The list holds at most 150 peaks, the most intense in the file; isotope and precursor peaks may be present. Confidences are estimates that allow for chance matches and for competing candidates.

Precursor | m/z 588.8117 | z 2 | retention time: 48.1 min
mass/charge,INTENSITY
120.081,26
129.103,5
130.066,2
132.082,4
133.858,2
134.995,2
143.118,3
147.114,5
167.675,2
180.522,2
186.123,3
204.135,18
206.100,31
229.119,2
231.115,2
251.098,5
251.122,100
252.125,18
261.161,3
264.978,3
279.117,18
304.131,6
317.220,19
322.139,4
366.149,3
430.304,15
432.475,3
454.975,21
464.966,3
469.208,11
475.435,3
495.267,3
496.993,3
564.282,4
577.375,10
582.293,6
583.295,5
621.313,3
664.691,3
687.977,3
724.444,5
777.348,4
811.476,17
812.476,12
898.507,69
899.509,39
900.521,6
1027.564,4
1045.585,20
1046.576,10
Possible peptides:
1. MFSSFFLLGK [0.99]
Molecular formula: C58H85N11O13S; Calculated monoisotopic mass: 1175.6049 Da; Precursor error: +3.3 ppm; Matched intensity: 76%; Protein match: Membrane-bound transcription factor site-2 protease (MBTPS2, O43462); Position in protein: 87-96; Precursor neutral mass: 1175.609 Da
Peak labels: 120.081: Imm-F, 129.103: y1-H2O, 147.114: y1, 186.123: y2-H2O, 204.135: y2, 251.122: a2, 252.125: a2 iso1, 261.161: internal-FL, 279.117: b2, 304.131: internal-FSS-H2O, 317.220: y3, 322.139: internal-FSS, 366.149: b3, 430.304: y4, 469.208: internal-FSSF, 495.267: internal-SFFL, 577.375: y5, 724.444: y6, 811.476: y7, 812.476: y7 iso1, 898.507: y8, 899.509: y8 iso1, 1027.564: y9-H2O, 1045.585: y9

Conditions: Organism(s): Homo sapiens. The data were collected using HCD fragmentation.